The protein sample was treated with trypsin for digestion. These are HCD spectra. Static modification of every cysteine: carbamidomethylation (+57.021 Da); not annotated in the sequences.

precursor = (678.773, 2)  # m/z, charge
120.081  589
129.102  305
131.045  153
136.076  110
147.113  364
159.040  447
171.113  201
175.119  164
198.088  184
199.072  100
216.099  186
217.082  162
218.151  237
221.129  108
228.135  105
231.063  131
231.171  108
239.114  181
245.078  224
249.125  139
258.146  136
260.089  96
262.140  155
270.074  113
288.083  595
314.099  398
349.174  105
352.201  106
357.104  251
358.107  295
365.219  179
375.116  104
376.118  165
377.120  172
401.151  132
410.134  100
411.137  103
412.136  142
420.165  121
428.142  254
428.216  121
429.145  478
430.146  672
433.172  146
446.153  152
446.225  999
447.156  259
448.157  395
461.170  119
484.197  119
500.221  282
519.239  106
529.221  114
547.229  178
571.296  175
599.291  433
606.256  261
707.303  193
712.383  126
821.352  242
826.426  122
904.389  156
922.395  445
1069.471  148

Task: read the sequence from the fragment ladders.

The precursor appears at m/z 678.773 with charge 2+; its neutral mass is 1355.531 Da.

y ladder as read from the C-terminus, with water plus a proton (19.018) as the base:
y1 147.113: +128.095 = K
y2 262.140: +115.027 = D
y3 349.174: +87.034 = S
y4 446.225: +97.051 = P
y5 606.256: +160.031 = C(+57.02)
y6 707.303: +101.047 = T
y7 821.352: +114.049 = N
y8 922.395: +101.043 = T
y9 1069.471: +147.076 = F
From the last y ion up to MH+: 287.07 = residues not identified by this step

For the b series, read from the N-terminus and start from a proton (1.007):
b1 159.040: +158.033 = D with the terminal +43.01
b2 288.083: +129.043 = E

Result: [+43.0058]-DEFTNTCPSDK, 1355.530 Da (calculated).

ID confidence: confident
Matched peaks: y1 at 147.113, y2 at 262.140, y3 at 349.174, y4 at 446.225, y5 at 606.256, y6 at 707.303, y7 at 821.352, y8 at 922.395, y9 at 1069.471, b1 at 159.040, b2 at 288.083, y1-H2O at 129.102, y4-H2O at 428.216, y8-H2O at 904.389, b2-H2O at 270.074, a1 at 131.045, a2 at 260.089, immonium F at 120.081